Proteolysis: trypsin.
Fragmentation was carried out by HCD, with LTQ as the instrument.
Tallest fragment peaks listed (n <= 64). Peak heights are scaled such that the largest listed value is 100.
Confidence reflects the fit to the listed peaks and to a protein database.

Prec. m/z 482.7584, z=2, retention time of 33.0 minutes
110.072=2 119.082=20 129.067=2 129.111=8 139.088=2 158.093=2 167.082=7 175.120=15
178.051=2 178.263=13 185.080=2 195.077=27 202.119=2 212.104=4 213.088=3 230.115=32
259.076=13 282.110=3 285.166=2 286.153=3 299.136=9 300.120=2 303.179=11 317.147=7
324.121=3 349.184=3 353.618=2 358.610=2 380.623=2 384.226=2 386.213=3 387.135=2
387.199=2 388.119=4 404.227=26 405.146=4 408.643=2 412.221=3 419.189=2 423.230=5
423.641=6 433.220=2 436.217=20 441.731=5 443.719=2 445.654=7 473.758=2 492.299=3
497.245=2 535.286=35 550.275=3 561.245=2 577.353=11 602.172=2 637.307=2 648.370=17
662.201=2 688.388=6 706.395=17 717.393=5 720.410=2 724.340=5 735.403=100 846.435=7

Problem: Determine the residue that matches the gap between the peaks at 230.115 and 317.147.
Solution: The gap amounts to 87.032; the matching residue is serine (S) at residue mass 87.032.

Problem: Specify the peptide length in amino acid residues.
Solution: 9 residues.

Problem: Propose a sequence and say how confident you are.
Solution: TQSIVSSSR (high, 99%)

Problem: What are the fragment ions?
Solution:
735.403 y7
535.286 y5
230.115 b2
436.217 y4
648.370 y6
175.120 y1
299.136 b3-H2O
317.147 b3
846.435 y8-NH3
423.230 y8-H2O 2+
717.393 y7-H2O
212.104 b2-H2O
412.221 b4-H2O
349.184 y3
213.088 b2-NH3
202.119 a2
473.758 p-H2O 2+
300.120 b3-NH3
419.189 y4-NH3
158.093 y1-NH3

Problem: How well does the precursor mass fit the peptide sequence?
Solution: Error in ppm: +3.9 (calculated m/z 482.7565).

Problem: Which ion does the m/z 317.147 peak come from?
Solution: m/z 317.147 is identified as b3, representing the first 3 residues (TQS), charge 1+.